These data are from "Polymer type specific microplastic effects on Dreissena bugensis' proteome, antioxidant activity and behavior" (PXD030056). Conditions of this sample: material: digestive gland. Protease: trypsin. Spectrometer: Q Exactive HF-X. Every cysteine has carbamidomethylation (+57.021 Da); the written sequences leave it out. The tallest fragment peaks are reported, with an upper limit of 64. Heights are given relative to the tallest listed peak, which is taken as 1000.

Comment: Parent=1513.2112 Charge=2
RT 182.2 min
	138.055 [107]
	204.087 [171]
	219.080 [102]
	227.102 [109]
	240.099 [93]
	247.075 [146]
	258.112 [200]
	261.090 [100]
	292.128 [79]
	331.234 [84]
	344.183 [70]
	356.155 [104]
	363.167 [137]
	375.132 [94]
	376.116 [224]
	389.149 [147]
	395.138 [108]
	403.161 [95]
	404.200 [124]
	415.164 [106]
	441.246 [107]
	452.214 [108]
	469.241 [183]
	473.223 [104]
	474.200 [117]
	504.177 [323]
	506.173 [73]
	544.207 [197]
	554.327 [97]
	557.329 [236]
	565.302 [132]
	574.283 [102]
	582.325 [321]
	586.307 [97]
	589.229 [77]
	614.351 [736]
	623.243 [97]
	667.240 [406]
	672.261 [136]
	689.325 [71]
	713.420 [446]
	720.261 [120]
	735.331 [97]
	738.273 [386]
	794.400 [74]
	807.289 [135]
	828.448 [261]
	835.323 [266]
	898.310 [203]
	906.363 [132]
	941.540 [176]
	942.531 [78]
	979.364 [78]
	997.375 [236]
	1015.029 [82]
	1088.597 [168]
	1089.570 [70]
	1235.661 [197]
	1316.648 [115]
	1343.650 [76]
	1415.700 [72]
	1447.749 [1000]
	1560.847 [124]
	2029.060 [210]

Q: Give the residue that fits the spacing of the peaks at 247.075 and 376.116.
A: The residue matching the gap of 129.041 is glutamate (E), residue mass 129.043.

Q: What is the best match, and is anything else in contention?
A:
1) DMEQYACVPGSNLLPDFFLDVGPEALK	99%

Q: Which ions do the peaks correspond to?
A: {"a2": 219.080, "int PE": 227.102, "b2": 247.075, "int ME": 261.090, "int QY": 292.128, "y3": 331.234, "int PGSN": 356.155, "int QYA": 363.167, "b3": 376.116, "int MEQ": 389.149, "int YAC": 395.138, "int PGSNL": 469.241, "b4": 504.177, "y5": 557.329, "int PGSNLL": 582.325, "y6": 614.351, "b5": 667.240, "y7": 713.420, "b6-H2O": 720.261, "int PDFFLD": 735.331, "b6": 738.273, "y8": 828.448, "b7": 898.310, "y9": 941.540, "b8-H2O": 979.364, "b8": 997.375, "y19^2+": 1015.029, "y10": 1088.597, "y11": 1235.661, "y24-H2O^2+": 1316.648, "y13": 1447.749, "y14": 1560.847, "y19": 2029.060}

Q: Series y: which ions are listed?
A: y3, y5, y6, y7, y8, y9, y10, y11, y13, y14 and y19.

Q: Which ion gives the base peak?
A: m/z 1447.749 is y13: the last 13 residues (PDFFLDVGPEALK), charge 1+.

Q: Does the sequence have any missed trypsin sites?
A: No site was missed.

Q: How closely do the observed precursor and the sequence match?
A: The calculated m/z equals 1513.2197; accordingly, the error equals -5.6 ppm.